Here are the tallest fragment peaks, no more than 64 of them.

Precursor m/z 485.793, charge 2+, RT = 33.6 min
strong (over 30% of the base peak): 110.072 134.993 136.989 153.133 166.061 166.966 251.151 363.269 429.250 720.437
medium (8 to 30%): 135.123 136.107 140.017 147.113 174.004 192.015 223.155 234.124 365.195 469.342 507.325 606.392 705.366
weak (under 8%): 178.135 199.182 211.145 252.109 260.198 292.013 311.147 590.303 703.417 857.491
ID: IHNVGSPLK[Label:13C(6)] (99%)
Modifications: a heavy SILAC label on K9; Calculated mass: 969.5703 Da; Intensity explained: 56%; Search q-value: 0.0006; From protein: DNA mismatch repair protein Msh6 (Msh6, P54276); Protein positions: 822-830; Observed mass: 969.571 Da
What each peak is: 110.072 [H immonium]; 135.123 [y1-H2O]; 136.107 [y1-NH3]; 153.133 [y1]; 211.145 [int PL]; 223.155 [a2]; 251.151 [b2]; 252.109 [int HN]; 363.269 [y3]; 365.195 [b3]; 429.250 [y8^2]; 507.325 [y5]; 590.303 [b6-H2O]; 606.392 [y6]; 703.417 [y7-NH3]; 705.366 [b7]; 720.437 [y7]; 857.491 [y8]

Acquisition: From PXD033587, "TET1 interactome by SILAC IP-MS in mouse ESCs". In terms of species, the sample is from Mus musculus. The study asks whether TET1 has catalytic activity-independent functions at bivalent genes in mouse embryonic stem cells by mapping its protein interactome. FLAG-tagged TET1 immunoprecipitates were compared with empty-vector immunoprecipitates by SILAC, in two label-swapped biological replicates. Sample conditions: material: embryonic stem cells; silac mix: Tet1 FLAG IP (light) vs empty vector IP (heavy). Protease for the digest: trypsin. The spectra come from LTQ Orbitrap Velos, and fragmentation was by HCD.